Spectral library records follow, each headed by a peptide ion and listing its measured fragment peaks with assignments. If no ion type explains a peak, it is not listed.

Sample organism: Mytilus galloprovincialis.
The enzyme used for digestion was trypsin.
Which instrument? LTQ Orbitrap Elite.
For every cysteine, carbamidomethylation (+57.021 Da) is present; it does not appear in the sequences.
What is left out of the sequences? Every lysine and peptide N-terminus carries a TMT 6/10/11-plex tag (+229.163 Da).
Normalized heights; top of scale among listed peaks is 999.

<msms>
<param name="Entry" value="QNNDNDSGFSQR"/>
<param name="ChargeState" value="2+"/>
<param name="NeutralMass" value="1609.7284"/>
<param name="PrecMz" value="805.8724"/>
<mass>120.08 158.09 175.12 230.17 286.15 303.18 330.23 344.12 358.23 373.18 390.21 472.27 558.32 586.32 594.30 663.32 664.31 681.33 701.34 779.33 796.36 815.38 893.37 910.40 913.38 930.41 1017.44 1025.42 1057.44 1074.46 1139.47 1253.51</mass>
<int>426 127 461 928 184 102 305 76 266 158 84 143 56 119 111 69 57 999 320 84 69 97 107 408 67 275 73 59 81 269 125 135</int>
<ion>"imm. F" "y1-NH3" "y1" "tag ion" "y2-NH3" "y2" "a1" "NND internal" "b1" "y3-NH3" "y3" "b2" "a3" "b3" "y5" "y6-H2O" "y6-NH3" "y6" "b4" "y7-NH3" "y7" "b5" "y8-NH3" "y8" "b6-NH3" "b6" "b7" "y9" "b8-NH3" "b8" "y10" "y11"</ion>
</msms>
Confidence: confident

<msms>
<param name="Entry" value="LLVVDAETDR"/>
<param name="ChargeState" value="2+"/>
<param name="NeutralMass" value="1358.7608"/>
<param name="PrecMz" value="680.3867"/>
<mass>102.05 112.09 158.09 175.12 230.17 273.12 286.14 290.15 314.17 315.26 316.11 343.25 374.17 391.19 428.34 456.34 520.24 527.41 555.41 591.27 654.47 689.27 706.30 769.50 805.37 840.54 904.44 969.58 1017.52 1359.77</mass>
<int>42 50 115 732 999 141 37 74 62 345 55 485 116 181 75 433 42 43 379 724 87 40 96 424 115 102 157 51 242 190</int>
<ion>"imm. E" "imm. R-NH3" "y1-NH3" "y1" "tag ion" "y2-NH3" "VDA internal" "y2" "VVD internal" "a1" "DAE internal" "b1" "y3-NH3" "y3" "a2" "b2" "y4" "a3" "b3" "y5" "b4" "y6-NH3" "y6" "b5" "y7" "b6" "y8" "b7" "y9" "precursor"</ion>
</msms>
Confidence: confident

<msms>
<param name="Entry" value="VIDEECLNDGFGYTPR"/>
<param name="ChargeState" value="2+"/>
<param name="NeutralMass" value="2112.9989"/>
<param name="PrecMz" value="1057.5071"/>
<mass>120.08 133.04 136.08 175.12 230.17 255.14 262.12 272.17 301.24 329.24 356.19 373.22 374.12 442.32 487.20 557.35 658.40 686.39 797.39 815.43 912.41 947.46 975.47 1026.46 1088.53 1299.58 1557.67</mass>
<int>72 46 116 128 999 300 50 157 414 432 32 76 44 73 56 340 33 82 640 92 34 81 168 36 35 50 122</int>
<ion>"imm. F" "imm. C(cam)" "imm. Y" "y1" "tag ion" "y2-NH3" "GFG internal" "y2" "a1" "b1" "y3-NH3" "y3" "DEE internal" "b2" "IDEE internal" "b3" "a4" "b4" "y7" "b5" "y8" "a6" "b6" "y9" "b7" "y11" "y13"</ion>
</msms>
Confidence: confident